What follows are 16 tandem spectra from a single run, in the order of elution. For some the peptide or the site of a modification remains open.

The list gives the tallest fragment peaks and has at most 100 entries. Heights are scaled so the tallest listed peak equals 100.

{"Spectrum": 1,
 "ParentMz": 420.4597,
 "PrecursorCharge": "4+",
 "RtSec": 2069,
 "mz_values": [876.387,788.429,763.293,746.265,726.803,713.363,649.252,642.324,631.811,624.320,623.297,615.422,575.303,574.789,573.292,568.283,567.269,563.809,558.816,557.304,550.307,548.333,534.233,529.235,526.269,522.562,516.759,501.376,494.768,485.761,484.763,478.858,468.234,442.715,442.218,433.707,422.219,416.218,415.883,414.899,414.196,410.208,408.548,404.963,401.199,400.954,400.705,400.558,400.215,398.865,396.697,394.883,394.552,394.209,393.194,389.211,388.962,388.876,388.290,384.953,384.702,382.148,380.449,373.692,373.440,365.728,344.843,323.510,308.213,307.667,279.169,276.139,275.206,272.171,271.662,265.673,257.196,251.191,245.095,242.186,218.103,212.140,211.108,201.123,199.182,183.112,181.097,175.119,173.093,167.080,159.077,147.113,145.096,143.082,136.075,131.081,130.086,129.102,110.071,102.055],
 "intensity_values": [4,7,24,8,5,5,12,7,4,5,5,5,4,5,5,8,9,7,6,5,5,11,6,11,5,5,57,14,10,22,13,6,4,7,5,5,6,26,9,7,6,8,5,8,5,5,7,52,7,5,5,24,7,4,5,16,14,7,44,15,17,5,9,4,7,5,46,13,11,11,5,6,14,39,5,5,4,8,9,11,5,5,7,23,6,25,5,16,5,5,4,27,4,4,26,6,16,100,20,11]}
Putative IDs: unidentified

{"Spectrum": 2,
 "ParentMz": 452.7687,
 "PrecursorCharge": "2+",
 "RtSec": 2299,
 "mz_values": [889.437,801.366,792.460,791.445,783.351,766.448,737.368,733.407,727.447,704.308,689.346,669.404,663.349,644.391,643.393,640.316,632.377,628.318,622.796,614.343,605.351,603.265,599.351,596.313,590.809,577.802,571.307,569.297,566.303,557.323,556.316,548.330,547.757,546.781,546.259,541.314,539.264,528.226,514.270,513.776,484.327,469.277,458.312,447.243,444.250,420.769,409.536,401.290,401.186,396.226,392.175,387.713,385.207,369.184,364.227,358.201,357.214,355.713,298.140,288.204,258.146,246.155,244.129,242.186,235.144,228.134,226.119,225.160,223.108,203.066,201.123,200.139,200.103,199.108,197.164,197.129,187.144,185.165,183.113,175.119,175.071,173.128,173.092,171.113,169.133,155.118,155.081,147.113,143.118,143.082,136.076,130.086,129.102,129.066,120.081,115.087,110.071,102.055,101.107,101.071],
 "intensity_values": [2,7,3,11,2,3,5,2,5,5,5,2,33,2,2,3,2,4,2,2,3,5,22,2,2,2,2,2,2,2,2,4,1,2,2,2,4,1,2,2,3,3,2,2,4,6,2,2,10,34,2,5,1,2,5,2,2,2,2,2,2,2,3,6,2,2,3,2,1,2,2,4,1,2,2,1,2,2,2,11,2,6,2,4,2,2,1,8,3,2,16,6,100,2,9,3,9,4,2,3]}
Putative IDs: unidentified

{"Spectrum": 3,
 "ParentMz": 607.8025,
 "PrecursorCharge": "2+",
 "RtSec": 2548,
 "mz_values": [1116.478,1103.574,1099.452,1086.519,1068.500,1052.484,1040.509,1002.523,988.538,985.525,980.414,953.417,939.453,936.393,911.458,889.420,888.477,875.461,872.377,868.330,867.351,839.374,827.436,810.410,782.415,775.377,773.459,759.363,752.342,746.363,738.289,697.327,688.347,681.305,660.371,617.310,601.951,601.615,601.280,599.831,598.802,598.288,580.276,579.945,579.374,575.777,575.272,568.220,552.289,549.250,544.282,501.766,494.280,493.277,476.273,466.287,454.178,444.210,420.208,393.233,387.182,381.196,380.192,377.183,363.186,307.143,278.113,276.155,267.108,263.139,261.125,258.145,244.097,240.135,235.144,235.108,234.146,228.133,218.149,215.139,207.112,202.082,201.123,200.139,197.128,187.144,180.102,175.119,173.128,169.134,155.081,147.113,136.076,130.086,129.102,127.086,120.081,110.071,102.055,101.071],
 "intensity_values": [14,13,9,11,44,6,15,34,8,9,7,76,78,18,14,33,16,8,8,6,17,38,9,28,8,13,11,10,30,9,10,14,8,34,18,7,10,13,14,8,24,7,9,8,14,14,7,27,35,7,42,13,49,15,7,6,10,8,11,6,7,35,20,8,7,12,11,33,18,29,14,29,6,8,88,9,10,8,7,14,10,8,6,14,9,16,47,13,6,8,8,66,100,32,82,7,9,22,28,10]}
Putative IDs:
1. (-17.03)-QGGVRESLEEK	0.55
Peak annotations: {"y1": 147.113, "y2": 276.155, "y10": 1103.574, "y10^2": 552.289, "b7": 697.327, "b8": 810.410, "b9": 939.453, "b10": 1068.500, "y1-H2O": 129.102, "y1-NH3": 130.086, "y2-H2O": 258.145, "b4-H2O": 307.143, "a8": 782.415, "a9": 911.458, "precursor-H2O^2": 598.802, "immonium Q": 101.071, "immonium E": 102.055}
Likely interfering peptide: VYNSALNM(+15.99)C(+57.02)K, 2+, precursor 608.28. Ions: b2 263.139, b3 377.183, y3 454.178, y4 568.220, y5 681.305, y6 752.342, y7 839.374, y8 953.417, y9 1116.478

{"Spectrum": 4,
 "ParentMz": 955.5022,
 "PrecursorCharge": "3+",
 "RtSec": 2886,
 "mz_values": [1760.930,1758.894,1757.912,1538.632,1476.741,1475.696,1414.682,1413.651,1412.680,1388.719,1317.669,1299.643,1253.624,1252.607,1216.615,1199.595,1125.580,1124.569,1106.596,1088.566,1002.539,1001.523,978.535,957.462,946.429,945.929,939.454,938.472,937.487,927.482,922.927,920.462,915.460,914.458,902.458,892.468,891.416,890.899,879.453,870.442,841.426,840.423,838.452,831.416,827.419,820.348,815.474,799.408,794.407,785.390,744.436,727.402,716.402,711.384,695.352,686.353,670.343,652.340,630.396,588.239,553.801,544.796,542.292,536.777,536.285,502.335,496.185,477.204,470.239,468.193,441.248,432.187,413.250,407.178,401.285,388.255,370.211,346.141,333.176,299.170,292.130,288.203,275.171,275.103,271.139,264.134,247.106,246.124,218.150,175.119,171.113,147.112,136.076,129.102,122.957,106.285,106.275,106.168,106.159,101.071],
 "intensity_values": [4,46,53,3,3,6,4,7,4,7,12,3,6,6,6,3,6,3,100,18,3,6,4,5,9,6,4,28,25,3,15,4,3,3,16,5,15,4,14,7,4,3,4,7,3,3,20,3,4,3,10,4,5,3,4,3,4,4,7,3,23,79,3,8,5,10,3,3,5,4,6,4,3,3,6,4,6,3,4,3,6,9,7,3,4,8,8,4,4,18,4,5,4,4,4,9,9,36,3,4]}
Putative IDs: no reliable match

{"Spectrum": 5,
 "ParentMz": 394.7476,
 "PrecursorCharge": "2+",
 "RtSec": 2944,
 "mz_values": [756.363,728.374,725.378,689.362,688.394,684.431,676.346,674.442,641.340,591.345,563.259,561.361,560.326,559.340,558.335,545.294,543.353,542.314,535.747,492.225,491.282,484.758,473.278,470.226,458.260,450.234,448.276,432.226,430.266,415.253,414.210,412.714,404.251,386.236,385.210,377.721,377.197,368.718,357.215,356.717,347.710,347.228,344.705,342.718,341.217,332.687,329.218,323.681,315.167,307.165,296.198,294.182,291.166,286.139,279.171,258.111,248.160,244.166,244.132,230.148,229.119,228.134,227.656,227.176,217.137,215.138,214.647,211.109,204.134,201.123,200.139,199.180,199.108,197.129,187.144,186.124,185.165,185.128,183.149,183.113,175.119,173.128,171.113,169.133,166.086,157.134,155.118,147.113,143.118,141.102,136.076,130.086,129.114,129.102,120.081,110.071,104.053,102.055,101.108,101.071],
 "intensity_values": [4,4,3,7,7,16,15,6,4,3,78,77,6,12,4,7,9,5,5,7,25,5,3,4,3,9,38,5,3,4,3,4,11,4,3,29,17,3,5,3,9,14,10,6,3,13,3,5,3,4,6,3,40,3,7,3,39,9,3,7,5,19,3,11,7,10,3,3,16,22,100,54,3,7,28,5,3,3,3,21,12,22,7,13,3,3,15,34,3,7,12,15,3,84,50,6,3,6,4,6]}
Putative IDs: none found
Seems to contain ions of: TLKDSFSLSGK, 3+, precursor 394.88. Ions: y1 147.113, y2 204.134, b2 215.138, y3 291.166, y4 404.251, b4 458.260, y5 491.282, b5 545.294, y7 725.378

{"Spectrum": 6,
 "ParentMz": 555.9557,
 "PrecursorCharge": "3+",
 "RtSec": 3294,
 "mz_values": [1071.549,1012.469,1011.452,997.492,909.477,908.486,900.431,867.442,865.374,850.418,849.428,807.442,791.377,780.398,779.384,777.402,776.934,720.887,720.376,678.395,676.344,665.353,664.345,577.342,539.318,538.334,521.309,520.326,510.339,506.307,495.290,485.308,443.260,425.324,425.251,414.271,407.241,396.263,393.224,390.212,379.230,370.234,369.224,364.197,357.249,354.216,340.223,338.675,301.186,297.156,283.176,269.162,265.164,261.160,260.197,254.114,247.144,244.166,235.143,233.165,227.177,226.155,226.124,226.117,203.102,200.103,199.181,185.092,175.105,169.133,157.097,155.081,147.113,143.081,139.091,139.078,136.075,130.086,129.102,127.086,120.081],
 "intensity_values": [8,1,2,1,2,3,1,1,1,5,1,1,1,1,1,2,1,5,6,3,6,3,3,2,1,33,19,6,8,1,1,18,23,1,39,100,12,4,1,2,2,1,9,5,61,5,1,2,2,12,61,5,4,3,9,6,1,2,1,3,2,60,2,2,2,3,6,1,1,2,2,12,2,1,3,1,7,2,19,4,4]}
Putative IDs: none found

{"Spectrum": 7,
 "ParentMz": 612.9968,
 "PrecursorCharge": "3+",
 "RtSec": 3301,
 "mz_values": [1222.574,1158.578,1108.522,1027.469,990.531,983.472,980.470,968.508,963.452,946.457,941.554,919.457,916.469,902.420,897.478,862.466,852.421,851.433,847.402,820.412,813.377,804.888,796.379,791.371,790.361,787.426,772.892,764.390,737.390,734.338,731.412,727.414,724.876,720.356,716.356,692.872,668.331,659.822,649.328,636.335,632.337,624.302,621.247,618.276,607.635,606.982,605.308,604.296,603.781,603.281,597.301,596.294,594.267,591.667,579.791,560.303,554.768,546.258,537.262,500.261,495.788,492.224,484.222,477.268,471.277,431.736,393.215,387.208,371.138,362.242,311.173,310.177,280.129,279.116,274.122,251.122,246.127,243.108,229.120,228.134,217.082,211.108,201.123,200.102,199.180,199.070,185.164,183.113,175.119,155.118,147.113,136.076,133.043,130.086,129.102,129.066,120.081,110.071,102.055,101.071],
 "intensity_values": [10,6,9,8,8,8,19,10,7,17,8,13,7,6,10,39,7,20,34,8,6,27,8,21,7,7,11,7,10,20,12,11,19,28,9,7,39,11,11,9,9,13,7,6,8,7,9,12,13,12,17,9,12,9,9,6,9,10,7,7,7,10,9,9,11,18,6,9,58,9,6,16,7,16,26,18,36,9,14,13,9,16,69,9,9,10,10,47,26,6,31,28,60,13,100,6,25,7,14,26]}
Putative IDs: no confident match
Seems to contain ions of: EVC(+57.02)LLNQENIM(+15.99)DSKK, 3+, precursor 612.97. Ions: y1 147.113, b2 229.120, y3 362.242, y4 477.268, y5 624.302, y6 737.390, y7 851.433, y8 980.470, y10 1222.574

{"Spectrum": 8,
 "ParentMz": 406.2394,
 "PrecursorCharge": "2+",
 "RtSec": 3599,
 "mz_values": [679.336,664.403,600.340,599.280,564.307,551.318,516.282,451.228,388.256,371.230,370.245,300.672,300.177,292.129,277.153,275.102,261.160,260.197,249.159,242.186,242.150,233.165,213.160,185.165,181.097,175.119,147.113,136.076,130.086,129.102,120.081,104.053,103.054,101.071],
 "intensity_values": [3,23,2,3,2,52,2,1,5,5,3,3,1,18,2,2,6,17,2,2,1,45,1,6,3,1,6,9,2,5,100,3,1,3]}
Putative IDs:
1. FLGFSIK	0.55
Peak annotations: {"y1": 147.113, "y2": 260.197, "y5": 551.318, "y6": 664.403, "b2": 261.160, "y1-H2O": 129.102, "y1-NH3": 130.086, "y2-H2O": 242.186, "a2": 233.165, "internal-GFS": 292.129, "immonium F": 120.081}

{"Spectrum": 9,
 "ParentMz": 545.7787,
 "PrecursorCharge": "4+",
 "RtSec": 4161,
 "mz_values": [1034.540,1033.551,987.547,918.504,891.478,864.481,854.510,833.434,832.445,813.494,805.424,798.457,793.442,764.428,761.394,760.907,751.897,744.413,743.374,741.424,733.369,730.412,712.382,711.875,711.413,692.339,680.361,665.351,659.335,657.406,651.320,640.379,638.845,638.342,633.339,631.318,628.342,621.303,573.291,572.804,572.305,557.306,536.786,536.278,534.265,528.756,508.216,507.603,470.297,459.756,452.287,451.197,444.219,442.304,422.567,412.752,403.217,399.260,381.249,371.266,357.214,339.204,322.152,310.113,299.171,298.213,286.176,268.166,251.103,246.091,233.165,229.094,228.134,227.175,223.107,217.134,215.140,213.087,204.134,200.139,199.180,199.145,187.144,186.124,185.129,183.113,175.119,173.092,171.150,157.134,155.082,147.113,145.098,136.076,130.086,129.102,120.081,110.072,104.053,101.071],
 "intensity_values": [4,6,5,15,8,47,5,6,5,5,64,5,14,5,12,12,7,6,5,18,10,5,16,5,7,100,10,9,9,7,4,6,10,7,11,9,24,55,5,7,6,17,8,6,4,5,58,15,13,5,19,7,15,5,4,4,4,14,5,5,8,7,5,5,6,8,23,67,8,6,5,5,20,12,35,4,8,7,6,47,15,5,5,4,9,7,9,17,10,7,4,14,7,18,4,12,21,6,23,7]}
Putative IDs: not identified
Seems to contain ions of: ATILALGEM(+15.99)R, 2+, precursor 545.80. Ions: b2 173.092, y1 175.119, b3 286.176, y2 322.152, b4 399.260, y3 451.197, b5 470.297, y4 508.216, y5 621.303, y6 692.339, y7 805.424, y8 918.504

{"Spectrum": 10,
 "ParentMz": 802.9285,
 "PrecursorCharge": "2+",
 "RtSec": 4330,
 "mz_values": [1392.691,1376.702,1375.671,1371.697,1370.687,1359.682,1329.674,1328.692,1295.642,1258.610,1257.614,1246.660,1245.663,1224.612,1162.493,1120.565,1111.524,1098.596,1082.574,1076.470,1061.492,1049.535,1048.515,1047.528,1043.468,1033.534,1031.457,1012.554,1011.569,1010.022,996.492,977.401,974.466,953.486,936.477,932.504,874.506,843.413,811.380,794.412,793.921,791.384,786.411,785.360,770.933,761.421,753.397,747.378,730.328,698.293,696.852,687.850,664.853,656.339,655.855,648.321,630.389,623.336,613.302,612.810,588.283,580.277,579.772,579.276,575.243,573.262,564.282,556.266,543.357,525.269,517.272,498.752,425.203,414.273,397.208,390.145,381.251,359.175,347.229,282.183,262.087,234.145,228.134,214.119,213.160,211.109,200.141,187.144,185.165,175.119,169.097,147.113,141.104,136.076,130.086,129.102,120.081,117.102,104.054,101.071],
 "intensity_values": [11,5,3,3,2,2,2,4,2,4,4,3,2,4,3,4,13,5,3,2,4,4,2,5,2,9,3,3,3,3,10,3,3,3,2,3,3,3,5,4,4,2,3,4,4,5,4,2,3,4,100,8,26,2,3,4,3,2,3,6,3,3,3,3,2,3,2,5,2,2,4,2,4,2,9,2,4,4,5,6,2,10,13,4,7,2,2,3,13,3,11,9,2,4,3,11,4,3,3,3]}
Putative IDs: none found
Seems to contain ions of: M(+15.99)NQLSDRLNSLSPSATLAMSQK, 3+, precursor 803.40. Ions: y1 147.113, b2 262.087, b3 390.145, y5 564.282, y9 936.477, b8 974.466, y10 1033.534, y11 1120.565, b12 1375.671

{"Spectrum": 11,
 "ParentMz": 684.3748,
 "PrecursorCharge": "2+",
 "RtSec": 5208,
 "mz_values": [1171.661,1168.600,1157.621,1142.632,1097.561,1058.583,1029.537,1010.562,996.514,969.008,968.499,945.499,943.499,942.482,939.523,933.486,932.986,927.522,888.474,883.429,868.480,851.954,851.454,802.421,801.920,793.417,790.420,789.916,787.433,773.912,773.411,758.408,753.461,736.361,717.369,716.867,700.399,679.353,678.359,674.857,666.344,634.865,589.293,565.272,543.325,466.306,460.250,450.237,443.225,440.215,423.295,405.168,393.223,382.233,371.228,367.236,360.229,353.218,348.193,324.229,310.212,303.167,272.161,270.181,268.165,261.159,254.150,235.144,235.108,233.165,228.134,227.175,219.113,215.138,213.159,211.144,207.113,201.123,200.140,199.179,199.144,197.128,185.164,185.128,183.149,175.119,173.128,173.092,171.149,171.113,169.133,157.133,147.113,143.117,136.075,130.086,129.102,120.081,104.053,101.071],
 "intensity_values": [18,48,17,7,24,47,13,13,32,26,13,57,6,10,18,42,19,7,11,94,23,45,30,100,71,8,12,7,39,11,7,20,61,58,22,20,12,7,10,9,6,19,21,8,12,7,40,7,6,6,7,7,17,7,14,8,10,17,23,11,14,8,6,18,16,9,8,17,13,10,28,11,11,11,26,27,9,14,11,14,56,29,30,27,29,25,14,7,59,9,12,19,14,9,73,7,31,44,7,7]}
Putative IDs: no confident match
Seems to contain ions of: VVATLFFEPSTR, 2+, precursor 683.87. Ions: y1 175.119, b2 199.144, b3 270.181, b4 371.228, y4 460.250, y5 589.293, y6 736.361, y7 883.429, y8 996.514, y9 1097.561, y10 1168.600

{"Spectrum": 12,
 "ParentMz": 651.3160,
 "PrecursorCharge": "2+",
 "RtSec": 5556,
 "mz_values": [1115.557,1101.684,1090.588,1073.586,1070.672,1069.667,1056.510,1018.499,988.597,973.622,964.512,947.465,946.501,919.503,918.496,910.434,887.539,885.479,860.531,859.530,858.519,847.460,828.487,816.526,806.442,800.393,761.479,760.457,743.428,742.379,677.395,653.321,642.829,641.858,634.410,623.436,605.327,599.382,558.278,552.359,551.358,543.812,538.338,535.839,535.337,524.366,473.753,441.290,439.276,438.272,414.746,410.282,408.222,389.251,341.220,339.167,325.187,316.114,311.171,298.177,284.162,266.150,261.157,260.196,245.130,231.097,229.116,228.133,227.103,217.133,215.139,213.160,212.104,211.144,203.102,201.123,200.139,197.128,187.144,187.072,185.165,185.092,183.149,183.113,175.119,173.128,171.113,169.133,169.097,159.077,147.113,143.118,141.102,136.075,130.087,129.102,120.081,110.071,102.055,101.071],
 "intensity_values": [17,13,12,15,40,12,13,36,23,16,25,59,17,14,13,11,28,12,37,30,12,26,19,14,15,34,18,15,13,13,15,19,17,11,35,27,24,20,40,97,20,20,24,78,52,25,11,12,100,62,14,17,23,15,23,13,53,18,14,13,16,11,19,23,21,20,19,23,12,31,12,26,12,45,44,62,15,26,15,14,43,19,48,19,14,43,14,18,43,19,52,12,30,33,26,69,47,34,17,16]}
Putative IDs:
1. DAPAFFDYVTR	0.80
Peak annotations: {"y1": 175.119, "y5": 653.321, "y6": 800.393, "y7": 947.465, "y8": 1018.499, "y9": 1115.557, "y9^2": 558.278, "b2": 187.072, "a2": 159.077, "immonium F": 120.081, "immonium Y": 136.075}

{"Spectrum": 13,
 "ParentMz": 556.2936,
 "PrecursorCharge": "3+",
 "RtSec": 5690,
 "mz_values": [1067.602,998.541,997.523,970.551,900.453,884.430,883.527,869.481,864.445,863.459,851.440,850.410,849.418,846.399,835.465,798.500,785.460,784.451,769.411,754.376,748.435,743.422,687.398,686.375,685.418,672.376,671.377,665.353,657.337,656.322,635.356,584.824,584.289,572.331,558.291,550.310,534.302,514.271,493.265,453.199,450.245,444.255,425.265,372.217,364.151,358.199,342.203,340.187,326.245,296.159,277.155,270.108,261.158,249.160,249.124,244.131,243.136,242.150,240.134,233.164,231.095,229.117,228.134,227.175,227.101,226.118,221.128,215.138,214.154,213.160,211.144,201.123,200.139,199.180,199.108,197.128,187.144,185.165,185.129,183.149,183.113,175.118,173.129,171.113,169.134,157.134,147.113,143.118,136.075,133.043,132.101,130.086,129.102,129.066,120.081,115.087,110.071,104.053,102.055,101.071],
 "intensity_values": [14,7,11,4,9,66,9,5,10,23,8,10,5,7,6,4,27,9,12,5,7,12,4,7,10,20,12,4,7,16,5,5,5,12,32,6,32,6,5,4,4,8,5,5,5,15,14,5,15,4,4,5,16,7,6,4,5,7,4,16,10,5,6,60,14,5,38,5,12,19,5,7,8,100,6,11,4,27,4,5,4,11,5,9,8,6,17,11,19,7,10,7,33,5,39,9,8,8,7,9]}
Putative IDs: unidentified
Seems to contain ions of: LIDIYSSTAK, 2+, precursor 555.81. Ions: y1 147.113, b2 227.175, b3 342.203, y5 493.265, y6 656.322, y7 769.411, y9 997.523

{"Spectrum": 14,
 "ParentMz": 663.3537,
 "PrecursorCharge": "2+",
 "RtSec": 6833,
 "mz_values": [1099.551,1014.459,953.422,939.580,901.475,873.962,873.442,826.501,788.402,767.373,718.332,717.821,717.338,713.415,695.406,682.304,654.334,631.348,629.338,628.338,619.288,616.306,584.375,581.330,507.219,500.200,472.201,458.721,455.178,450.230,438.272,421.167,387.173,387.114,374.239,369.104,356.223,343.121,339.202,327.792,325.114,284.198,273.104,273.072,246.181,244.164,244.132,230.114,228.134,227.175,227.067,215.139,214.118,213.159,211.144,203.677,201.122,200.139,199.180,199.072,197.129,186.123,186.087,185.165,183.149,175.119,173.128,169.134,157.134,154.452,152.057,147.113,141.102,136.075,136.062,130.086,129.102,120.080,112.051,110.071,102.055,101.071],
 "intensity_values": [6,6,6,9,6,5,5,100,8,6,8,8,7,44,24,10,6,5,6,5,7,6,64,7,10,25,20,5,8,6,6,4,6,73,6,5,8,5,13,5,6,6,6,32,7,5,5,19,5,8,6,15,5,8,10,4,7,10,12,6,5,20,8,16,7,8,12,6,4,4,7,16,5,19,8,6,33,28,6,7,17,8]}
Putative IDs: none found

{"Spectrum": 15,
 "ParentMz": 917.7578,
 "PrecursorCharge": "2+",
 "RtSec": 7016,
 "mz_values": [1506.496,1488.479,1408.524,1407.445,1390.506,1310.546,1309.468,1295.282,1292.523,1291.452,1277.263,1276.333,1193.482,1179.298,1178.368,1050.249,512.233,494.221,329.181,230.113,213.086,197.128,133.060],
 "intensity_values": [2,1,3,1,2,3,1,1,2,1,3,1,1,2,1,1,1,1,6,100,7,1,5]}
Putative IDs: no peptide assigned

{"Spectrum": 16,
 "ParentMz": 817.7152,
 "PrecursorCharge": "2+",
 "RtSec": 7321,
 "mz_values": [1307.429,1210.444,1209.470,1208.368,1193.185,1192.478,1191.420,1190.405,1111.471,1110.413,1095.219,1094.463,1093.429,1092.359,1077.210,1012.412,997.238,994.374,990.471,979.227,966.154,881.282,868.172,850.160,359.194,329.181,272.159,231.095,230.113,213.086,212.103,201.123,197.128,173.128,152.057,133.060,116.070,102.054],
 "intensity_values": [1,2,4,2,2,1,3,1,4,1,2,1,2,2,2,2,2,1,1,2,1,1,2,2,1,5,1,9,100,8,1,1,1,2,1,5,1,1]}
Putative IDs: unidentified

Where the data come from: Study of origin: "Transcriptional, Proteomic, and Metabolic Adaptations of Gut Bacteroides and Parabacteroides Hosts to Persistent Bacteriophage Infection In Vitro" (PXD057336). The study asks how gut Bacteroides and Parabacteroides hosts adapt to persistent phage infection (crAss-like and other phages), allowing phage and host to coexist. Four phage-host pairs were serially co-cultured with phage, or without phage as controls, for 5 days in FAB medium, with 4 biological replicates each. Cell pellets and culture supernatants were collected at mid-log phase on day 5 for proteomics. Pellets and lyophilized supernatants were lysed in SDS/TEAB, reduced with DTT, alkylated with IAA and trypsin-digested on S-Trap columns. 1D nanoLC-MS/MS ran on a 75 cm C18 column with a 140 min gradient on an Orbitrap Exploris 480, top-15 DDA. The enzyme used for digestion was trypsin. Note that the data were acquired on Orbitrap Exploris 480 with HCD fragmentation.